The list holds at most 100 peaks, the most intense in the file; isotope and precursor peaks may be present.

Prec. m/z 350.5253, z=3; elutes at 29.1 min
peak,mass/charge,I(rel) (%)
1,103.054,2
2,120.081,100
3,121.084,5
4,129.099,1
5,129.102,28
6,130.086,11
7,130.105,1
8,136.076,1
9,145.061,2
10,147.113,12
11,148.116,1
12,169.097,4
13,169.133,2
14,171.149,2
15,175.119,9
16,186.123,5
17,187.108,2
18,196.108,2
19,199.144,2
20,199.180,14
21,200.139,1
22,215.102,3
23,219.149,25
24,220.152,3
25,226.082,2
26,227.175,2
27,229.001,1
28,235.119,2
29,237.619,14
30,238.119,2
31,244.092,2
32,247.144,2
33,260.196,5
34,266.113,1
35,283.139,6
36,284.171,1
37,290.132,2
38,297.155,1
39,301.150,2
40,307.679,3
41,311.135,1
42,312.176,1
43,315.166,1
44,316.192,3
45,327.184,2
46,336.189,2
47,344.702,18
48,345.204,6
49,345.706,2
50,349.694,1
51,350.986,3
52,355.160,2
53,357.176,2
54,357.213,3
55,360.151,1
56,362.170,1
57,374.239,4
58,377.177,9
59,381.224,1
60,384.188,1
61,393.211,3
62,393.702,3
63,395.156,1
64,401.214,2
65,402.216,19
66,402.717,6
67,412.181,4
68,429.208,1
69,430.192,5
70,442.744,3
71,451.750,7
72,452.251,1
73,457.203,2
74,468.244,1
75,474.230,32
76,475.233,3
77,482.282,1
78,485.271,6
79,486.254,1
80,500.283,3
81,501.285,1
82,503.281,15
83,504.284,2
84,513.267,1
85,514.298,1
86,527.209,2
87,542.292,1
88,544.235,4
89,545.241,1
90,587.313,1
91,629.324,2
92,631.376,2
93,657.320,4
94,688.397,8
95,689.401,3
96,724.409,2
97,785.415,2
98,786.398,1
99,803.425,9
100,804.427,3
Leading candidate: FVDGKENLK - near certain
PTMs: none
Explained intensity: 68%
Bonds covered: 8 of 8
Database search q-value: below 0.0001
Residues the ladder does not order: none
Peak annotations: [(120.081, "imm. F"), (121.084, "imm. F isotope"), (129.102, "y1-H2O"), (130.086, "y1-NH3"), (130.105, "y1-H2O isotope"), (147.113, "y1"), (148.116, "y1 isotope"), (186.123, "internal-GK"), (187.108, "internal-VD-CO"), (215.102, "internal-VD"), (219.149, "a2"), (220.152, "a2 isotope"), (226.082, "internal-EN-H2O"), (244.092, "internal-EN"), (247.144, "b2"), (260.196, "y2"), (297.155, "internal-GKE-H2O"), (301.150, "internal-DGK"), (307.679, "y5-NH3++"), (315.166, "internal-GKE"), (316.192, "y5++"), (336.189, "y6-NH3++"), (344.702, "y6++"), (345.204, "y6++ isotope"), (345.706, "y6++ 2nd isotope"), (357.176, "internal-ENL"), (357.213, "y3-NH3"), (362.170, "b3"), (374.239, "y3"), (393.211, "y7-H2O++"), (393.702, "y7-NH3++"), (402.216, "y7++"), (402.717, "y7++ isotope"), (429.208, "internal-GKEN"), (430.192, "internal-DGKE"), (442.744, "y8-H2O++"), (451.750, "y8++"), (452.251, "y8++ isotope"), (485.271, "y4-H2O"), (486.254, "y4-NH3"), (503.281, "y4"), (504.284, "y4 isotope"), (631.376, "y5"), (688.397, "y6"), (689.401, "y6 isotope"), (785.415, "y7-H2O"), (786.398, "y7-NH3"), (803.425, "y7"), (804.427, "y7 isotope")]

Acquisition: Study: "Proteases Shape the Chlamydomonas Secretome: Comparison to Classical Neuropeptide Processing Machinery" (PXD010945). Source species: Chlamydomonas reinhardtii. The sample: material: soluble secretome of mating gametes; extract: SDS-PAGE gel slice, tryptic digest. Proteolytic enzyme: trypsin. Spectrometer: Orbitrap Fusion.